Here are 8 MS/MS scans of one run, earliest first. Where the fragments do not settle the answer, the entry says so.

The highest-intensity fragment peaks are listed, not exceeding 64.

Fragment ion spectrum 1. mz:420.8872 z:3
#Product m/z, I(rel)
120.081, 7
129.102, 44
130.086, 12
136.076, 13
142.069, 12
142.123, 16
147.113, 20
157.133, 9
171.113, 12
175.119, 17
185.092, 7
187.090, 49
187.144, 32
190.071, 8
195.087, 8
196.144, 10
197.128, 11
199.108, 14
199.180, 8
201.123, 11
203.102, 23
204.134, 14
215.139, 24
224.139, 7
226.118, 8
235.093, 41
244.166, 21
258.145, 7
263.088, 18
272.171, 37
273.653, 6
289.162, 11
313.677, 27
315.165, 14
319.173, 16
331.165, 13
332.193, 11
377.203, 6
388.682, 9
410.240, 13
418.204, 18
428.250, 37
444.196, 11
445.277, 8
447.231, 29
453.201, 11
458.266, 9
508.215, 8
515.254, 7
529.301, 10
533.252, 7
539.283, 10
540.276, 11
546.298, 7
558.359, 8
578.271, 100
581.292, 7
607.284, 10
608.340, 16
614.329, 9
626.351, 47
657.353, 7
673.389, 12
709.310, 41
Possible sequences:
  TEDNKDLIQGK | firm
Calculated mass: 1259.6357 Da | Order not fixed by the main ion series: T1-D3, N4-K5
Annotation: 129.102: y1-H2O, 428.250: y4-NH3, 203.102: a2, 147.113: y1, 204.134: y2, 315.165: y3-NH3, 130.086: y1-NH3, 673.389: y6, 332.193: y3, 458.266: y8^2+, 445.277: y4, 558.359: y5

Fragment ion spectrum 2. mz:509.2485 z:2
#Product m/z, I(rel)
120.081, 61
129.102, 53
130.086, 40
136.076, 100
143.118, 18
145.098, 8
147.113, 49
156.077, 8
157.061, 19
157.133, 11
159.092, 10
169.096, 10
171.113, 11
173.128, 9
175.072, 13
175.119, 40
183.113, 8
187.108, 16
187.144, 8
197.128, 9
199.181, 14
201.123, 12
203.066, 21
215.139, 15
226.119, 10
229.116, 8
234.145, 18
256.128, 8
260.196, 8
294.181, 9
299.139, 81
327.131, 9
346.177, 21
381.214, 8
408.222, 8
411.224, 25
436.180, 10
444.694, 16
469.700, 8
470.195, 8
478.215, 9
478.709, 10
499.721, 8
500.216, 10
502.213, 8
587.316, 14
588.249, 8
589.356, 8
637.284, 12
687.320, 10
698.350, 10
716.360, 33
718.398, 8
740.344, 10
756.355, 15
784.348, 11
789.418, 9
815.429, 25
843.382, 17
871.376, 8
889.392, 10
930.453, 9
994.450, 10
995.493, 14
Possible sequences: none found

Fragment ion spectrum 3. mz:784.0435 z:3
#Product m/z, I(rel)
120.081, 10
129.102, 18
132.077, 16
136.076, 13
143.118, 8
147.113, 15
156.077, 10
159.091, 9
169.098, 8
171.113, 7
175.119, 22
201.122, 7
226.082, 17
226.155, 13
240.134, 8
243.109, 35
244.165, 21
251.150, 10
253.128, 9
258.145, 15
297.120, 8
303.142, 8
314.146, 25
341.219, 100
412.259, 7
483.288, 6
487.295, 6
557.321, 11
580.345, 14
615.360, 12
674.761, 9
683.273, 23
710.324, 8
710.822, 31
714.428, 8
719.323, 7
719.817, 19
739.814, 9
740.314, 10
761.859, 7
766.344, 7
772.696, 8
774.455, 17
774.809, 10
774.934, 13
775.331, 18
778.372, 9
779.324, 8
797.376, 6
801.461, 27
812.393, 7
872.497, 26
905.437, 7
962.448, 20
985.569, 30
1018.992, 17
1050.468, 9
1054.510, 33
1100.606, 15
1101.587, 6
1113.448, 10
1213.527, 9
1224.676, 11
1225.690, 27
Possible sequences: unknown

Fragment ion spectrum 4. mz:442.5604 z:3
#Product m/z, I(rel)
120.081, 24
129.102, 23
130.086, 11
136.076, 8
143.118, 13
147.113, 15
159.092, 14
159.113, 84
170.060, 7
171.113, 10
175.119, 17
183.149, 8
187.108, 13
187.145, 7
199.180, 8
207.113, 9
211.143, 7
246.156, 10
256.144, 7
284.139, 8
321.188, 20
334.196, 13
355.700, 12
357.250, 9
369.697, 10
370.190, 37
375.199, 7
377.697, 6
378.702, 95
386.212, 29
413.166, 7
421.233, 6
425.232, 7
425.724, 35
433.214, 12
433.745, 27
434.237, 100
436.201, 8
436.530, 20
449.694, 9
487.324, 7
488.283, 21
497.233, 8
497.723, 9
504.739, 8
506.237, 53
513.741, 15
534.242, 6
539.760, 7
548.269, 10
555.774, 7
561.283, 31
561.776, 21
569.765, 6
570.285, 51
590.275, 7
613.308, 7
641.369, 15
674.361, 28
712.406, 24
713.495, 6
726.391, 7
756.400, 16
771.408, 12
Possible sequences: no peptide assigned

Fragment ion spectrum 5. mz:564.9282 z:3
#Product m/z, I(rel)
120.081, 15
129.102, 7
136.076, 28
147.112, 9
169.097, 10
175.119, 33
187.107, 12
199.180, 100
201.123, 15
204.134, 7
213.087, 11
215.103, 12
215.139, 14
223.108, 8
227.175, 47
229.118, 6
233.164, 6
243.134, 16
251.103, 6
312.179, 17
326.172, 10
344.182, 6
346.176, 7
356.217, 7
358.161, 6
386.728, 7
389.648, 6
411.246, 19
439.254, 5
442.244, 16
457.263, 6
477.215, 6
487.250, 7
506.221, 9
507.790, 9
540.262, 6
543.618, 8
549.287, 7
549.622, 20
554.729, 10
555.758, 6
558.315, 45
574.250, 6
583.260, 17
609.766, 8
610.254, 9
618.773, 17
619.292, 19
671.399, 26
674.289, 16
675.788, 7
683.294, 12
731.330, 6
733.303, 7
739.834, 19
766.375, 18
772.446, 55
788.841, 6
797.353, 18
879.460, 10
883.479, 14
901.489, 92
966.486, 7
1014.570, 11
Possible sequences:
  VDIEAPDVSLEGPEGK, carrying a calcium ion in place of two protons (+37.947 Da) at an undetermined site | good
Annotation: 739.834: y14^2+, 797.353: y15^2+, 618.773: y12^2+, 583.260: y11^2+, 674.289: y13-H2O^2+, 683.294: y13^2+, 187.107: a2, 215.103: b2, 610.254: y12-NH3^2+, 147.112: y1, 609.766: y12-H2O^2+, 487.250: y5, 129.102: y1-H2O, 204.134: y2, 574.250: y11-H2O^2+, 788.841: y15-NH3^2+, 731.330: y14-NH3^2+, 477.215: y9^2+

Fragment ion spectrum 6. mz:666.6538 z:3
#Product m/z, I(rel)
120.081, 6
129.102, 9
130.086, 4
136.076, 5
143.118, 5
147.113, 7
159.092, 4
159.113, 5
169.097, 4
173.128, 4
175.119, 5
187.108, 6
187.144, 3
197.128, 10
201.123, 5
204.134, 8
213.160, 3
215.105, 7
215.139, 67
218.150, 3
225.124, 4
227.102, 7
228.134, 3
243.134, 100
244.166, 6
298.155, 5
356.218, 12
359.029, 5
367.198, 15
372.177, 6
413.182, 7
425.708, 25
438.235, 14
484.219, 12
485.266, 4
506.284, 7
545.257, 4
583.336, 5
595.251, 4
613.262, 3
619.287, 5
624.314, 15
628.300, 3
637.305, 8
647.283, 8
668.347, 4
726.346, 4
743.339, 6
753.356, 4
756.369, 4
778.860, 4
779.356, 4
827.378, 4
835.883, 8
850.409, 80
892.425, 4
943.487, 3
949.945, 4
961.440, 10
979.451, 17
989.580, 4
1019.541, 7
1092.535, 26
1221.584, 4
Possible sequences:
  VDINAPDVGVQGPDWHLK and a calcium ion in place of two protons (+37.947 Da), position not fixed by the fragments | tentative
Annotation: 129.102: y1-H2O, 835.883: y15^2+, 215.105: b2, 147.113: y1, 743.339: y13^2+, 187.108: a2, 583.336: y4, 159.092: imm(W), 949.945: y17^2+, 892.425: y16^2+, 779.356: y14^2+ isotope, 130.086: y1-NH3, 827.378: y15-NH3^2+, 778.860: y14^2+

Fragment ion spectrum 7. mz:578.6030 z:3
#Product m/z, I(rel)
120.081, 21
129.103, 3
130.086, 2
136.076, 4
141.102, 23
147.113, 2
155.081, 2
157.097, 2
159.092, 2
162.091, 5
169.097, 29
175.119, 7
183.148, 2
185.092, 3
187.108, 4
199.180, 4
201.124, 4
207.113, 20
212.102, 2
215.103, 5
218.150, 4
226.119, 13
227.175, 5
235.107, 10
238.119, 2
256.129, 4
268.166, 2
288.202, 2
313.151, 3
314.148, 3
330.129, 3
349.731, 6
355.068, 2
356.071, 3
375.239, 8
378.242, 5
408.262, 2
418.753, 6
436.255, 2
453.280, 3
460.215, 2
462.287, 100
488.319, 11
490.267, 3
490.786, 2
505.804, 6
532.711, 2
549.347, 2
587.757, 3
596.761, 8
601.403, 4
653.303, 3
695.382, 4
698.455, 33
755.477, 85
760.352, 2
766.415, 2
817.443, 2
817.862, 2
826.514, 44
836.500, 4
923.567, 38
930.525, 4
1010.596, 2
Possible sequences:
  VDVDIPDVNIEGPDAK with a calcium ion in place of two protons (+37.947 Da) (unlocalised) | tentative
Annotation: 596.761: y11^2+, 215.103: b2, 187.108: a2, 218.150: y2, 201.124: y2-NH3, 653.303: y12^2+, 129.103: y1-H2O, 587.757: y11-H2O^2+, 817.862: y15^2+, 147.113: y1, 760.352: y14^2+, 130.086: y1-NH3

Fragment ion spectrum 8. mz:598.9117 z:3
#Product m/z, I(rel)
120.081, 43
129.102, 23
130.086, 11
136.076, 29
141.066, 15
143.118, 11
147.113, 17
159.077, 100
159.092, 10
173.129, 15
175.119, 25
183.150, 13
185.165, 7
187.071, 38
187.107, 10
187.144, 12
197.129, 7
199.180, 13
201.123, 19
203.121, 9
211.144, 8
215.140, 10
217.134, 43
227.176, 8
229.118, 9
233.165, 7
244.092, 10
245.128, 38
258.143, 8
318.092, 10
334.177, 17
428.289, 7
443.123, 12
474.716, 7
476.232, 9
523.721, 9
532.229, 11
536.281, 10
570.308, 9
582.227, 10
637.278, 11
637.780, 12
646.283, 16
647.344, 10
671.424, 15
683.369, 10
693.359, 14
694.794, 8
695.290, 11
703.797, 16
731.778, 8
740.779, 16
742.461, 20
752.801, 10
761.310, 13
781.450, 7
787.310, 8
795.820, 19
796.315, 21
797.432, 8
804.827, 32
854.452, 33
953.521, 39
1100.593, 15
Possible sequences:
  DASDDLDDLNFFNQK with a calcium ion in place of two protons (+37.947 Da) (unlocalised) | good
Annotation: 159.077: a2, 120.081: imm(F), 187.071: b2, 804.827: y13^2+, 129.102: y1-H2O, 796.315: y13-NH3^2+, 795.820: y13-H2O^2+, 147.113: y1, 646.283: y10^2+, 703.797: y11^2+, 761.310: y12^2+, 637.780: y10-H2O^2+ isotope, 695.290: y11-NH3^2+, 130.086: y1-NH3, 637.278: y10-H2O^2+, 532.229: y8^2+, 318.092: SDD internal, 536.281: y4, 752.801: y12-NH3^2+, 258.143: y2-NH3, 694.794: y11-H2O^2+

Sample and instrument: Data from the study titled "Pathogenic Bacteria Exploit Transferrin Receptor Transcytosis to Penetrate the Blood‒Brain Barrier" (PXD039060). Sample origin: Homo sapiens. Recorded for this sample: strain: HBMEC (human brain microvascular endothelial cells). Cleaved with trypsin. These are HCD spectra acquired on Q Exactive HF.